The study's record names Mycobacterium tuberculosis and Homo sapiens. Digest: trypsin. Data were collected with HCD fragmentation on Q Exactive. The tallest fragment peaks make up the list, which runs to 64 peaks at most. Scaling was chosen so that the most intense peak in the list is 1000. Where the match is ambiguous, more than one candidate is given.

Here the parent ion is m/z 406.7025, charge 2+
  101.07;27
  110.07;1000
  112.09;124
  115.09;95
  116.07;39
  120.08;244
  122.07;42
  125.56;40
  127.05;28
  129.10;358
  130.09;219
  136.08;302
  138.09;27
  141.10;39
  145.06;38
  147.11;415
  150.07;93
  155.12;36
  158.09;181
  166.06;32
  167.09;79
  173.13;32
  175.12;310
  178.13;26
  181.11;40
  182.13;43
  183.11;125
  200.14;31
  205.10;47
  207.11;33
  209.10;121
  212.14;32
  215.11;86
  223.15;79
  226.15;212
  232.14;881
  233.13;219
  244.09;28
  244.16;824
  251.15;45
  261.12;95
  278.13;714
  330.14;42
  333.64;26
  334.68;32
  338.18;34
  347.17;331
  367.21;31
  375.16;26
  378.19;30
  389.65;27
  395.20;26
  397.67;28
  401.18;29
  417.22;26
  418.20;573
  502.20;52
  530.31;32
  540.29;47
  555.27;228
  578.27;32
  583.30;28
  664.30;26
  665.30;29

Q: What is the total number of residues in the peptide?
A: A total of 8 residues.

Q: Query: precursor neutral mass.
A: Neutral mass = 2 × (m/z − 1.00728) = 811.390 Da.

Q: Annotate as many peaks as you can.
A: 175.12 [y1+], 232.14 [y2+], 347.17 [y3+], 418.20 [y4+], 555.27 [y5+], 278.13 [y5++], 334.68 [y6++], 145.06 [b2+], 395.20 [b4+], 158.09 [y1-NH3+], 215.11 [y2-NH3+], 330.14 [y3-NH3+], 401.18 [y4-NH3+], 127.05 [b2-H2O+], 367.21 [a4+], 181.11 [int. HA-CO], 209.10 [int. HA], 223.15 [int. LH-CO], 244.09 [int. AN[+0.9840]G], 251.15 [int. LH], 338.18 [int. SLH], 110.07 [Imm-H], 112.09 [Imm-R-NH3]

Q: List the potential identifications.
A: {"GSLHAN[+0.9840]GR": "99%"}

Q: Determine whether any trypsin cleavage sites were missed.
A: It has none.

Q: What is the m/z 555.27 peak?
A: The ion observed at m/z 555.27 is y5+. It represents the last 5 residues (HANGR), charge 1+.

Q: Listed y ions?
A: y1, y2, y3, y4, y5 and y6.